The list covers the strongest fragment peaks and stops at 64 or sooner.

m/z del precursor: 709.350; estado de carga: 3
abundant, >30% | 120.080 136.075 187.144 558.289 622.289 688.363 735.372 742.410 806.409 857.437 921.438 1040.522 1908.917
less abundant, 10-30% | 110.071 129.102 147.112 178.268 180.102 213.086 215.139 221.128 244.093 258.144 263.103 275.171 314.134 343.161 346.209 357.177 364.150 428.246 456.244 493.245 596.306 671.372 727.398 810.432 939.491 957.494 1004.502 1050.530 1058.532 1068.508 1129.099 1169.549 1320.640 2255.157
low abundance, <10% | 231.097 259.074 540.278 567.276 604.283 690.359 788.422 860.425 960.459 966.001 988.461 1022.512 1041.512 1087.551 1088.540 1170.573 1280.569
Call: VN(+0.98)QIGTLTETFDAIEM(+15.99)AQK
Reliability: probable
PTMs: deamidation on N2 and oxidation on M16
Chemical formula: C91H148N22O34S
Calculated mass: 2125.0249 Da
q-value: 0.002
Organism: Staphylococcus aureus
Precursor neutral mass: 2125.028 Da
Fragment ions:
120.080  immonium F
129.102  y1-H2O
147.112  y1
187.144  int TL-CO
213.086  int TE-H2O
215.139  int TL
231.097  int TE
244.093  int N(+0.98)Q
258.144  y2-NH3
263.103  int FD
275.171  y2
343.161  b3
346.209  y3
357.177  int N(+0.98)QI
364.150  int TFD
456.244  b4
493.245  y4
558.289  y5-CH4SO
596.306  b6-H2O
604.283  y5-H2O
622.289  y5
671.372  y6-CH4SO
727.398  b7
735.372  y6
742.410  y7-CH4SO
806.409  y7
810.432  b8-H2O
857.437  y8-CH4SO
921.438  y8
939.491  b9-H2O
957.494  b9
1004.502  y9-CH4SO
1040.522  b10-H2O
1041.512  b10-NH3
1058.532  b10
1068.508  y9
1169.549  y10
1280.569  y11-H2O
1320.640  b12

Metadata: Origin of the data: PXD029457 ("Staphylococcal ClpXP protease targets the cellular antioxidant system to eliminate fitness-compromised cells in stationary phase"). Taxonomy: Staphylococcus aureus. The digesting enzyme was trypsin. These spectra were measured on Orbitrap Fusion Lumos.